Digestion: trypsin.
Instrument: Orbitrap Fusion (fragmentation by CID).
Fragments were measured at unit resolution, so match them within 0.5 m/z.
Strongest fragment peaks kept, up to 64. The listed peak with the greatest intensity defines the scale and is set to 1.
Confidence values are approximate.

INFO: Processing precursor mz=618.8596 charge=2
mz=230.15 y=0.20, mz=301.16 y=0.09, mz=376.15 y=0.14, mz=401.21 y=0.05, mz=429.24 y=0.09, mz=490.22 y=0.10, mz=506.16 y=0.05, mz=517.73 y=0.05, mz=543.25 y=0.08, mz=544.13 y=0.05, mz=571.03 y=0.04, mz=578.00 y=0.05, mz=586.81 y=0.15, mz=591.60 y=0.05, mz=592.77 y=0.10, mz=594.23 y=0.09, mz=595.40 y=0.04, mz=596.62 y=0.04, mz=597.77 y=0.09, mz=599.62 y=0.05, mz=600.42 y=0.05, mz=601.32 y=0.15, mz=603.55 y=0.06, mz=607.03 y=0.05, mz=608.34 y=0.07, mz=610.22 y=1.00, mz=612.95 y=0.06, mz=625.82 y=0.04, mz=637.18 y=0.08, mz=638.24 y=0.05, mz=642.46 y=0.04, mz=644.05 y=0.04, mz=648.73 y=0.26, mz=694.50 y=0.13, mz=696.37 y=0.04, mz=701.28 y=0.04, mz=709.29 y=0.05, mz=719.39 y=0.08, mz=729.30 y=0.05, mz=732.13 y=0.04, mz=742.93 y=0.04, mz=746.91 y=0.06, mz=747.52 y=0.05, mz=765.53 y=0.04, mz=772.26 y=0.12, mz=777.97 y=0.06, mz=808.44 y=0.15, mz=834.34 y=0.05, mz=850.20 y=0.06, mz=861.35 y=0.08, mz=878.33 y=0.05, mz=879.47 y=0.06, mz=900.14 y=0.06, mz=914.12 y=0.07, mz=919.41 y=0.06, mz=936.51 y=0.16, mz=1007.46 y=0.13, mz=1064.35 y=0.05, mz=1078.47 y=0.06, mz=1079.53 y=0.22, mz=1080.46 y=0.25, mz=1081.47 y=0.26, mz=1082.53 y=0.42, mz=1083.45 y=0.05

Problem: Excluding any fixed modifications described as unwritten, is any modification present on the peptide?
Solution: Yes. Present: a TMT 6/10/11-plex tag on the N-terminus and a TMT 6/10/11-plex tag on K7.

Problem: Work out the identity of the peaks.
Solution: y1+ +K[TMT6plex] 376.15, y2+ +N 490.22, y4+ +GF 694.50, y5+ +N 808.44, y6+ +Q 936.51, b1+ +[TMT6plex]-A 301.16, b2+ +Q 429.24, b3+ +N 543.25, b4+ +G 600.42, b6+ +FN 861.35, y6-NH3+ 919.41, b5-H2O+ 729.30, a2+ 401.21, a5+ 719.39, p-H2O++ 610.22

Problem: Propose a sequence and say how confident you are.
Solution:
- [TMT6plex]-AQNGFNK[TMT6plex], 0.99

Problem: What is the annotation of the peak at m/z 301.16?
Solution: That peak, m/z 301.16, is b1+: the first residue (A), charge 1+.